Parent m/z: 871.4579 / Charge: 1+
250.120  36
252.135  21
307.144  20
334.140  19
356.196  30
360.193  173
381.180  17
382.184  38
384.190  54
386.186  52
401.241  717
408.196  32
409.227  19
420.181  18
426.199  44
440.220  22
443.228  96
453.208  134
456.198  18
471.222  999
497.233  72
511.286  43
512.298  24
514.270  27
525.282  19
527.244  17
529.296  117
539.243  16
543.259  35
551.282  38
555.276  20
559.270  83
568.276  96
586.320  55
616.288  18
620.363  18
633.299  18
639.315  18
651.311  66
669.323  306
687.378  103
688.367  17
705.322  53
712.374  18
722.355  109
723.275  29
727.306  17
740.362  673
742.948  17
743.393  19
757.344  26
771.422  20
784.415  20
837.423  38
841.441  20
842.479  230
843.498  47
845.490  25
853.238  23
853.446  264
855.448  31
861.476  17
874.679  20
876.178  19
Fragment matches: {"401.241": "y(4)", "529.296": "y(5) +Q", "586.320": "y(6) +G", "687.378": "y(7) +T", "784.415": "y(8) +P", "471.222": "b(5)", "568.276": "b(6) +P", "669.323": "b(7) +T", "740.362": "b(8) +A", "511.286": "y(5)-H2O", "453.208": "b(5)-H2O", "651.311": "b(7)-H2O", "722.355": "b(8)-H2O", "443.228": "a(5)", "712.374": "a(8)", "853.446": "p-H2O", "384.190": "internal PTGQ", "512.298": "y(5)-H2O 13C"}
Proposed peptide: SPTGQPTAL, probability 98%
Formula: C37H62N10O14; Calculated mass: 870.4447 Da; Error: +6.8 ppm; Matched intensity: 71%; From protein: Disabled homolog 2 (DAB2, P98082); Residues: 471-479; Precursor neutral mass: 870.451 Da

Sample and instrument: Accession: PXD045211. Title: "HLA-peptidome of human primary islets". This one is from Homo sapiens. Experimental condition: material: pancreatic islets; clinical group: non-diabetic donor; treatment: none (untreated); extract: HLA class I-bound peptides (W6/32 immunoprecipitation). These are peptides measured without any protease digest. MS/MS acquired on timsTOF SCP.